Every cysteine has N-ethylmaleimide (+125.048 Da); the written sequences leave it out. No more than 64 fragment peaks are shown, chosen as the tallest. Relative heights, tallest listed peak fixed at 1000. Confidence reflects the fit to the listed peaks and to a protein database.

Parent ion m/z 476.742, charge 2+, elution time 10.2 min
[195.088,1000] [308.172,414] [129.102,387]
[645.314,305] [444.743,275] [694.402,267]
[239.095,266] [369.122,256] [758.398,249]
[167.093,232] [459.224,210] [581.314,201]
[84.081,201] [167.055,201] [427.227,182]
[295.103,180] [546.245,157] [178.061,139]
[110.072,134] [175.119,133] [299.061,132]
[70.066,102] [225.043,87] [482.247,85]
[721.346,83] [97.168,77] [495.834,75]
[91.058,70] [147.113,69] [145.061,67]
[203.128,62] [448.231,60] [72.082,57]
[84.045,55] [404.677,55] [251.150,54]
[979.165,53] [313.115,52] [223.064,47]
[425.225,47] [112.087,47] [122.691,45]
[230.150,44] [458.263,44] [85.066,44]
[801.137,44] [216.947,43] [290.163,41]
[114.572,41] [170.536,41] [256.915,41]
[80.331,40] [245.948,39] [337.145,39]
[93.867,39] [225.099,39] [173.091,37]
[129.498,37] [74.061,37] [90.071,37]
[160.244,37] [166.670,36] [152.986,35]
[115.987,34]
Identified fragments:
175.119  y1 +R
546.245  y4 +SHM[+15.9949]
645.314  y5 +V
758.398  y6 +L
448.231  y7++ +H
195.088  b2 +GH
308.172  b3 +L
482.247  y4-CH4SO
581.314  y5-CH4SO
694.402  y6-CH4SO
290.163  b3-H2O
167.093  a2
444.743  precursor-CH4SO++
72.082  imm. V
110.072  imm. H
112.087  imm. R-NH3
Hits:
* GHLVSHM[+15.9949]R: confident, 99%
Chemical formula: C39H65N15O11S; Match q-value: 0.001; Protein match: CROL ALPHA (crol, O61360)

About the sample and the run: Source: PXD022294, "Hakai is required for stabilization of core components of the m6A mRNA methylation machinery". This sample is of Drosophila melanogaster origin. Recorded for this sample: strain: S2R+; material: cells; genotype: control knockdown (lacZ dsRNA). Protease for the digest: trypsin. Fragment spectra were generated by HCD and measured on Q Exactive Plus.